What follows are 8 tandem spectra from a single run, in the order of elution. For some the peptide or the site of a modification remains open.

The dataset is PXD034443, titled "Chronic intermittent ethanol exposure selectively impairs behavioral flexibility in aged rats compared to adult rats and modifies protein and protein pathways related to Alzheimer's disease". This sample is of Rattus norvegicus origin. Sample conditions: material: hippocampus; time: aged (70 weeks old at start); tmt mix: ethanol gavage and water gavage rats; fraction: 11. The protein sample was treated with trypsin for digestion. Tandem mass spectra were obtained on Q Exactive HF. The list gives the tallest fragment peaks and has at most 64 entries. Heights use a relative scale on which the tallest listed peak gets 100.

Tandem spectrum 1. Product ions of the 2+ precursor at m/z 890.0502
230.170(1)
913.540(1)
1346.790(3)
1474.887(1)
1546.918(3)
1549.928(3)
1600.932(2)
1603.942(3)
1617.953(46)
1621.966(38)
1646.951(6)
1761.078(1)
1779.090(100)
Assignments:
1779.09: precursor
Match: [+304.2071]-K[+304.2071]ELQAAGK[+304.2071], carrying a sodium ion in place of a proton (+21.982 Da) at an undetermined site
ID confidence: tentative

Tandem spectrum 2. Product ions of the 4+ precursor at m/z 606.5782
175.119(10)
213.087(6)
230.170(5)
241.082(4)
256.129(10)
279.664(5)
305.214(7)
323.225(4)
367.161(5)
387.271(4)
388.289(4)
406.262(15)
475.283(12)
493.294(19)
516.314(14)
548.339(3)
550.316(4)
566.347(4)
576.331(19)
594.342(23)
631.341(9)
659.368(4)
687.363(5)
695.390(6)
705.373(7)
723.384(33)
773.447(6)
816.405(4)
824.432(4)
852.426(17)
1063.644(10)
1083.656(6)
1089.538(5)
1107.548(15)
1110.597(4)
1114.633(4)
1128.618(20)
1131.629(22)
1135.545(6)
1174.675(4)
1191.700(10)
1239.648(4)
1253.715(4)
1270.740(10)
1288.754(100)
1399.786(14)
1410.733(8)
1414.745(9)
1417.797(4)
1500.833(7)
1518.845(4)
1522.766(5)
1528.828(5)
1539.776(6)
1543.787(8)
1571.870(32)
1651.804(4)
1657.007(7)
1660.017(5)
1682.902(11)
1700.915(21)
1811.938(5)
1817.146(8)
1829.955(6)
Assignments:
1288.75: y8
723.38: b4
1571.87: y11
594.34: b3
1700.92: y12
493.29: b2
576.33: b3-H2O
852.43: b5
1107.55: a8
406.26: b1
1399.79: y9-H2O
516.31: y4
475.28: b2-H2O
1682.90: y12-H2O
1063.64: y6
1191.70: y7
175.12: y1
1270.74: y8-H2O
631.34: y5
305.21: intact tag
705.37: b4-H2O
1500.83: y10
1829.96: y13
695.39: a4
213.09: int T[-18.0106]E
773.45: int PQK[+304.2071]D
1135.55: b8
1811.94: y13-H2O
566.35: a3
387.27: y3
1174.68: y7-NH3
824.43: a5
1417.80: y9
548.34: int K[+304.2071]D
Match: [+304.2071]-TSTEEAT[-18.0106]EPQK[+304.2071]DEVLR
ID confidence: leaning
Not ruled out: [+304.2071]-TSTEEATE[-18.0106]PQK[+304.2071]DEVLR (doubtful)
Localization is not certain.

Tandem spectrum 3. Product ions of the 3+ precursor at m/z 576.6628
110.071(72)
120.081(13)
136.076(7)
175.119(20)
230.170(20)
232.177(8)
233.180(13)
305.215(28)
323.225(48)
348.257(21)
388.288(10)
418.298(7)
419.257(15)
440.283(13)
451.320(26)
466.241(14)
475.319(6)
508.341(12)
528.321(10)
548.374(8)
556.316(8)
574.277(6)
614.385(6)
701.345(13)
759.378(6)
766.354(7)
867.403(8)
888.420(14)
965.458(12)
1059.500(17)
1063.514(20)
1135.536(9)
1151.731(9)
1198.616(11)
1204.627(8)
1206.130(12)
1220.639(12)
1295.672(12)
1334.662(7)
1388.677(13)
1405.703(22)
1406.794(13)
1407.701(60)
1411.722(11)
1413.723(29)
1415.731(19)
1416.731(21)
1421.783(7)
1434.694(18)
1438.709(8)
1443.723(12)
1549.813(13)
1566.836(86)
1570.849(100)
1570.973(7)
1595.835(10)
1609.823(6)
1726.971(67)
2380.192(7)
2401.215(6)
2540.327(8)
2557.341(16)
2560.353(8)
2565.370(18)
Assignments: no ion series assigned
Match: no peptide assigned

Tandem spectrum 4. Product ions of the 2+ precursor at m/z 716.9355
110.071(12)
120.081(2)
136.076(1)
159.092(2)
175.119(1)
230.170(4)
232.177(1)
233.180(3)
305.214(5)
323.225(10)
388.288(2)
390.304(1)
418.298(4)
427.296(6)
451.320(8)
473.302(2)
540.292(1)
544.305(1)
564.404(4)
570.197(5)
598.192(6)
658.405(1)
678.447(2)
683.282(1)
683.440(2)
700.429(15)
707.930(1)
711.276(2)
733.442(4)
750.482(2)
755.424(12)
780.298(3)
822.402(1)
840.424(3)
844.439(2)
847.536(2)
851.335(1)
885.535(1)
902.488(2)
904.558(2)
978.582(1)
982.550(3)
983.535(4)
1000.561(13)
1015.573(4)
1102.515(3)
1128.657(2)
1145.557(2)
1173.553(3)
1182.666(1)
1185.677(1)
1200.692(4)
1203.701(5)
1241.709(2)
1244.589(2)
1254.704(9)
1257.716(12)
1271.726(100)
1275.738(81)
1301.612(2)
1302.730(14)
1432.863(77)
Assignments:
1432.86: precursor
755.42: b4
451.32: y1
305.21: intact tag
1015.57: y6
418.30: b1
982.55: b6
902.49: y5
678.45: y3
707.93: precursor-H2O 2+
390.30: a1
Match: [+304.2071]-LISDINK[+304.2071] + a sodium ion in place of a proton (+21.982 Da) (site open)
ID confidence: tentative

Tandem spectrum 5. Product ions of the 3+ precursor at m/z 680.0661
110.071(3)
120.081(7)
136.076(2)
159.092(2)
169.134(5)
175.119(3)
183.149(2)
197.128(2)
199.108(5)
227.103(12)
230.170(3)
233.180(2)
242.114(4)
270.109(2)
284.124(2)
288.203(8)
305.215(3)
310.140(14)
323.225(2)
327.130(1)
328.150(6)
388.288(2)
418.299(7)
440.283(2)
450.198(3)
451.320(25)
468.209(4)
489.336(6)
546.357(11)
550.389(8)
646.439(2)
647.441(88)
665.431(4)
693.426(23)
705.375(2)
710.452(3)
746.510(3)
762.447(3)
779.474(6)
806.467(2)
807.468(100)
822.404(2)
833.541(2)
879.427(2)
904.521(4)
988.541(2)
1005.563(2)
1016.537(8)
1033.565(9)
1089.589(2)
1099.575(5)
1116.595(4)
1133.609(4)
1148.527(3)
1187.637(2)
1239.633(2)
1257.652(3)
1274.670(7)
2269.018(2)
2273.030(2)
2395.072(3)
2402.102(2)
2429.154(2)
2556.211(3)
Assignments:
807.47: b5
647.44: y3
451.32: y1
693.43: b4
310.14: int PET-H2O
227.10: int PE
546.36: b3
1033.57: b7
1016.54: b7-NH3
550.39: y2
418.30: b1
1274.67: b10-H2O
120.08: immonium F
489.34: b2
328.15: int PET
779.47: a5
169.13: int VP-CO
199.11: int PE-CO
665.43: a4
1116.60: b8-H2O
904.52: b6
305.22: intact tag
746.51: y4
833.54: y5
197.13: int VP
1005.56: a7
1187.64: b9-H2O
Match: [+304.2071]-LAGFNPETASVPVK[+304.2071]
ID confidence: confident
Formula: C81[13C]14H154N18[15N]4O26; Precursor mass error: +0.4 ppm; Matched intensity: 80%; Taxon: Rattus norvegicus; Peptide ends: one end was not made by the enzyme

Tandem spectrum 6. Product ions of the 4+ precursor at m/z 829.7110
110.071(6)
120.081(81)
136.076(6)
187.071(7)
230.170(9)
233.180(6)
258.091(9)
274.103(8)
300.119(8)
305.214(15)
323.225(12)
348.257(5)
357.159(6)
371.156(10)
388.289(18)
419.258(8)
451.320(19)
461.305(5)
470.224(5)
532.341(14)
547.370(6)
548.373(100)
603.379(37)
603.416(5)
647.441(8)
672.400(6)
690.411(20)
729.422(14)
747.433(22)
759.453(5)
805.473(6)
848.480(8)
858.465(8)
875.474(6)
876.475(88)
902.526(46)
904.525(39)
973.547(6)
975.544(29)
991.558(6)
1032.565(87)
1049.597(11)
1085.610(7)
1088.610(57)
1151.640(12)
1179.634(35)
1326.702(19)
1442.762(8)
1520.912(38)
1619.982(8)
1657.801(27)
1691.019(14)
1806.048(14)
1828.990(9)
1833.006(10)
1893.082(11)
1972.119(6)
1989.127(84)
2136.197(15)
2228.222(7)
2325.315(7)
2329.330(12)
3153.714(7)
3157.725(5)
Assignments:
548.37: y2
876.48: b6
1032.57: b8
120.08: immonium F
1088.61: y7
902.53: int PSDAVK[+304.2071]
904.53: y5
1520.91: y8
603.38: b3
1179.63: b9
975.54: b7
747.43: b5
690.41: b4
451.32: y1
1326.70: b10
305.21: intact tag
729.42: b5-H2O
532.34: b2
1691.02: y10
1806.05: y11
1151.64: a9
1893.08: y12
371.16: int PSDA
258.09: int PC[+57.0215]
848.48: a6
647.44: y3
300.12: int PSD
1619.98: y9
274.10: int SGE
858.47: b6-H2O
419.26: b1
2228.22: b16
187.07: int GE
672.40: b4-H2O
991.56: y6
973.55: y6-H2O
1972.12: y13-H2O
357.16: int PC[+57.0215]V
603.42: int AVK[+304.2071]
470.22: int PSDAV
Match: [+304.2071]-NLASGEVGFFPSDAVK[+304.2071]PSPC[+57.0215]VPK[+304.2071]
ID confidence: confident
Formula: C132[13C]21H242N30[15N]6O42S; Precursor mass error: -0.2 ppm; Matched intensity: 76%

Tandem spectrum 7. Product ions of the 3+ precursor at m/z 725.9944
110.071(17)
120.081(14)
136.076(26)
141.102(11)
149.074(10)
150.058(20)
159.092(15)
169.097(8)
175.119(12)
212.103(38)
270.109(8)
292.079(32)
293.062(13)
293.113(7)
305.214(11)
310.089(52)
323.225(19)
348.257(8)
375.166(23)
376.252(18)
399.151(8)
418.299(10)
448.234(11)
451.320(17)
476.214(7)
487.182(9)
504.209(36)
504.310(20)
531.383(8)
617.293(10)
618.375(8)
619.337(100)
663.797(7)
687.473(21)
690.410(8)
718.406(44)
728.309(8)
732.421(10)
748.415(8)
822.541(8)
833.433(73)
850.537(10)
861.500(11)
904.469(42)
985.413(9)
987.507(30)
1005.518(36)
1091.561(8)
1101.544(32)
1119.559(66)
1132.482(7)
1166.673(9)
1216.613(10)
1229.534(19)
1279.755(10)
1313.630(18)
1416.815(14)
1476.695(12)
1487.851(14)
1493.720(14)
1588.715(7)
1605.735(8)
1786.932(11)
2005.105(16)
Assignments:
619.34: b3
833.43: b5
1119.56: b8
310.09: y2
718.41: b4
904.47: b6
212.10: int NP
504.21: int PNYE
1005.52: b7
1101.54: b8-H2O
292.08: y2-H2O
987.51: b7-H2O
136.08: immonium Y
375.17: int PNY
150.06: y1
504.31: b2
376.25: b1
1313.63: b10-NH3
1493.72: b11
1476.70: b11-NH3
305.21: intact tag
1216.61: b9
617.29: int PNYEI
1091.56: a8
1605.74: b12-NH3
690.41: a4
348.26: a1
293.11: int YE
Match: [+304.2071]-AQDVDATNPNYEIMC[+57.0215]M
ID confidence: confident
Formula: C84[13C]7H143N21[15N]2O32S3; Precursor mass error: +0.3 ppm; Matched intensity: 67%; Peptide ends: one end was not made by the enzyme

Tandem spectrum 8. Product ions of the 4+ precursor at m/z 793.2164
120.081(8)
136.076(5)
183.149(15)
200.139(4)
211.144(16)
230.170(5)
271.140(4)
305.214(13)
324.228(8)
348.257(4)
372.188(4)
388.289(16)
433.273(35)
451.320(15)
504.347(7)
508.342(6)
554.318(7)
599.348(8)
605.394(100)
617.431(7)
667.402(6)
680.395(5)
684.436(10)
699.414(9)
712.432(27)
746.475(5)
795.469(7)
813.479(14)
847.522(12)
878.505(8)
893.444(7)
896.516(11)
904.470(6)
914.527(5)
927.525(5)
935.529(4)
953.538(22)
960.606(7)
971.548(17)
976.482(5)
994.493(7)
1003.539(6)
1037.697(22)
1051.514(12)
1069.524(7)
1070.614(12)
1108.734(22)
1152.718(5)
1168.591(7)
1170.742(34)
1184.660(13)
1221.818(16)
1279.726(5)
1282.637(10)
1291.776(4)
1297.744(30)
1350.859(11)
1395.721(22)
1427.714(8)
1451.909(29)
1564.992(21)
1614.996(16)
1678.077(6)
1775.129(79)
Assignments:
605.39: y3
1775.13: y11
433.27: b1
1297.74: b10-H3PO4
1451.91: y8
712.43: b4-H3PO4
1395.72: b10
1037.70: y4
1108.73: y5
1564.99: y9
971.55: b7-H3PO4
1221.82: y6
211.14: int IP
451.32: y1
183.15: int IP-CO
813.48: b5-H3PO4
1184.66: b9-H3PO4
305.21: intact tag
1051.51: b7-H2O
1070.61: b8-H3PO4
1350.86: y7
1282.64: b9
324.23: int IPI
599.35: b3-H3PO4
994.49: b6-H2O
1069.52: b7
504.35: int AK[+304.2071]
893.44: b5-H2O
554.32: int PIITE
617.43: int LAK[+304.2071]
1168.59: b8
1678.08: y10
508.34: y2
667.40: int PIITEL
914.53: b6-H3PO4
746.48: int ELAK[+304.2071]
372.19: int TGVN
271.14: int GVN
Match: [+304.2071]-QPS[+79.9663]ITTGVNIPIITELAK[+304.2071]PGK[+304.2071]
ID confidence: fairly confident
Formula: C122[13C]21H245N28[15N]6O42P; Precursor mass error: +0.6 ppm; Matched intensity: 74%; Taxon: Rattus norvegicus